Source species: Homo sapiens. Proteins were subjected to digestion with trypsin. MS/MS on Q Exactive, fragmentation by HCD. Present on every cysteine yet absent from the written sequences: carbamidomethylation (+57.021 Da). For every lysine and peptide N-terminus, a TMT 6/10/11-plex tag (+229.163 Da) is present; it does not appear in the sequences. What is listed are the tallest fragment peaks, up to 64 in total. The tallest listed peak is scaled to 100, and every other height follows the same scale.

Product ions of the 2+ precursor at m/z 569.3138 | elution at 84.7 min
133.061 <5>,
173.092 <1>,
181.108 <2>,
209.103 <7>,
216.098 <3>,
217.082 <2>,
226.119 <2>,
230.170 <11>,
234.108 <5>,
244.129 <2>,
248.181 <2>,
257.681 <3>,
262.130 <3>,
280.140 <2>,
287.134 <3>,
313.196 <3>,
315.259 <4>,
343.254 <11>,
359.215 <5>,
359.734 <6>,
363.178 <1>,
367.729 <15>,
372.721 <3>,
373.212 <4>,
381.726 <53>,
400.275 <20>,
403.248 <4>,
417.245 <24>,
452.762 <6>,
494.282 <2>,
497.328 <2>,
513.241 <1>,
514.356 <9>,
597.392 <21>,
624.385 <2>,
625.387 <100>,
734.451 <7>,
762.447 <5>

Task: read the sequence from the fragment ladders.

Neutral precursor mass: 1136.613 Da, from m/z 569.3138 at charge 2+.

y ions, from the C-terminus, starting at water plus a proton (19.018):
y1 133.061: +114.043 = N
y2 234.108: +101.047 = T
y? 513.241: +279.133 = an open gap
Last y ion to MH+: 624.38 = an open gap

b ions in order from the N-terminus, measured from a proton (1.007):
b1 343.254: +342.247 = L/I with the terminal +229.16
b2 400.275: +57.021 = G
b3 497.328: +97.053 = P
b4 625.387: +128.059 = Q
b5 762.447: +137.060 = H

The complement of y 234.108 lies 142.07 from b 762.447: maybe A + A

Putting the steps together: LGPQH(142.07 Da)TN. This is not a full sequence. L is written for L/I.

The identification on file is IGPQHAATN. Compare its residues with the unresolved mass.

- AA: calculated 142.074, observed 142.07
The peptide's calculated mass is 1136.614 Da.

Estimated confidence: confident, 99%
Peak assignments:
625.39  b4
381.73  b5^2+
417.25  b6^2+
597.39  a4
400.28  b2
230.17  intact tag
343.25  b1
734.45  a5
209.10  HA internal
452.76  b7^2+
762.45  b5
133.06  y1
234.11  y2
315.26  a1
373.21  b5-NH3^2+
372.72  b5-H2O^2+
287.13  y3-H2O
216.10  y2-H2O
181.11  HA-CO internal
217.08  y2-NH3
497.33  b3
494.28  b8-H2O^2+
226.12  PQ internal
280.14  HAA internal
244.13  AAT internal
513.24  y5
363.18  PQH internal
173.09  AT internal